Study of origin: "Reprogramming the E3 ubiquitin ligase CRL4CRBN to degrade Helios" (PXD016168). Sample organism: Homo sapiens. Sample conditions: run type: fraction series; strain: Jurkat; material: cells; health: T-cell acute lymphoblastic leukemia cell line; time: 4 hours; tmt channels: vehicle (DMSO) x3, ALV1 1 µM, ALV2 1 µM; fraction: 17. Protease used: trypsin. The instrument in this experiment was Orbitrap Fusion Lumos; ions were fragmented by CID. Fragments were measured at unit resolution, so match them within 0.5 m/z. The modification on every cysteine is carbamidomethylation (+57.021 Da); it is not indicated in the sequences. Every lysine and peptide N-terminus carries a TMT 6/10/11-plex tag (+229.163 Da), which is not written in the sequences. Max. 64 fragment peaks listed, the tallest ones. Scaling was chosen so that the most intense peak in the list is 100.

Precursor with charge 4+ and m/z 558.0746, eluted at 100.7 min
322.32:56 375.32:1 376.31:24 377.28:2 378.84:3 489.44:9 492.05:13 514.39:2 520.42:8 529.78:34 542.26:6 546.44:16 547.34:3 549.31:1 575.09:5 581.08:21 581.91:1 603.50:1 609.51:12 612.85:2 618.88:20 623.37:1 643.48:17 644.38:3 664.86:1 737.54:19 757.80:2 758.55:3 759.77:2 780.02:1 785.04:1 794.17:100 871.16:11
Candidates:
  NGIGIHEHASIDLPGIK | near certain
Modified residues: only the fixed ones
Elemental formula: C94[13C]8H167N25[15N]2O28
Theoretical neutral mass: 2228.2683 Da
Precursor mass error: +0.4 ppm
Matched intensity: 88%
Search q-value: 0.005
Observed mass: 2228.269 Da
Order not fixed by the main ion series: N1-I3, G4-D12
Peak labels: 794.17: b13^2+; 322.32: y4^2+; 529.78: b13^3+; 376.31: y1; 581.08: b15^3+; 618.88: b16^3+; 737.54: b12^2+; 643.48: y4; 546.44: y3; 492.05: b12^3+; 871.16: b15^2+; 489.44: y2; 378.84: y5^2+; 644.38: y4 isotope; 547.34: y3 isotope; 377.28: y1 isotope; 514.39: b3